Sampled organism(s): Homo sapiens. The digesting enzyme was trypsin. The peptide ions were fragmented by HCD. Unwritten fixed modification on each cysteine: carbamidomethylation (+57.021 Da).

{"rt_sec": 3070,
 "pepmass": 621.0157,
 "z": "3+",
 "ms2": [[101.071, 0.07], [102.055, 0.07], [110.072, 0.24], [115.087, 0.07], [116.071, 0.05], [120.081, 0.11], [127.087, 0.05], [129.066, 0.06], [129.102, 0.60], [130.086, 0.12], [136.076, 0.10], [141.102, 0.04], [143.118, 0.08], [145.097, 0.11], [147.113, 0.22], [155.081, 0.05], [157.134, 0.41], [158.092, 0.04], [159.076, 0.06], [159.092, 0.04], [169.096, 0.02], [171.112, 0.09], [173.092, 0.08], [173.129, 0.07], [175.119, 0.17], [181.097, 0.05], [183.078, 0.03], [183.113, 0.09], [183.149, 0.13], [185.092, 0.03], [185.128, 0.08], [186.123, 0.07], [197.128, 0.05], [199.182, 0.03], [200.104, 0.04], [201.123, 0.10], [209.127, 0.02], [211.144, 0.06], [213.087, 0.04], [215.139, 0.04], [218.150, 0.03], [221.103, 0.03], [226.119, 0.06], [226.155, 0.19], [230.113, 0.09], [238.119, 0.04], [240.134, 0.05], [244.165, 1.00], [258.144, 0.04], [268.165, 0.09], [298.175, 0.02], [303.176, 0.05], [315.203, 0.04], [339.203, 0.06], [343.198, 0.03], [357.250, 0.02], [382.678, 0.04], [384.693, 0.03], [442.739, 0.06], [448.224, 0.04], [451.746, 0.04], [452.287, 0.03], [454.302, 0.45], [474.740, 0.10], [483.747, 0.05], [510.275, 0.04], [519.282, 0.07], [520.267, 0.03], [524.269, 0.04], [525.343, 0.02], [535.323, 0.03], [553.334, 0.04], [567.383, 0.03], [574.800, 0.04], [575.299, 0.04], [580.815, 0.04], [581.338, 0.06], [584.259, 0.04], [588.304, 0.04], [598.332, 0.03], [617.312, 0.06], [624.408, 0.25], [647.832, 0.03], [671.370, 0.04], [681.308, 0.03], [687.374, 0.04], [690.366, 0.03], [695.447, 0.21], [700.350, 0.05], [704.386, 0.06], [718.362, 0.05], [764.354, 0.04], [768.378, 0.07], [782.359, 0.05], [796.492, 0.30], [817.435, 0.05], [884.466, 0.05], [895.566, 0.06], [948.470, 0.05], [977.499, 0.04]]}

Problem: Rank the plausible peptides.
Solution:
1. ALKM(ox)HGGGPTVTAGLPLPK - 0.99

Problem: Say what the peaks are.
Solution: int(AG-CO) (101.071), imm(H) (110.072), int(GP-CO) (127.087), int(AG) (129.066), y1-H2O (129.102), y1-NH3 (130.086), int(GL-CO) (143.118), int(TA-CO) (145.097), y1 (147.113), int(GP) (155.081), a2 (157.134), int(GL) (171.112), int(TA) (173.092), int(TV-CO) (173.129), int(TV-H2O) (183.113), int(LP-CO) (183.149), b2 (185.128), int(TV) (201.123), int(LP) (211.144), y2-H2O (226.155), int(TAG) (230.113), y2 (244.165), int(GLP) (268.165), int(PTV) (298.175), int(AGLP) (339.203), int(TAGL) (343.198), y3 (357.250), b8++ (384.693), y4 (454.302), b10-H2O++ (474.740), b10++ (483.747), b11-H2O++ (524.269), y5 (567.383), b12-H2O++ (574.800), b12-H2O++ isotope (575.299), y6 (624.408), b14++ (647.832), y7 (695.447), b8-CH4SO (704.386), b8 (768.378), y8 (796.492), y9 (895.566), b10-H2O (948.470)

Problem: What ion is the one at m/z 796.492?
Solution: The identity of the m/z 796.492 peak is y8: the last 8 residues (TAGLPLPK), charge 1+.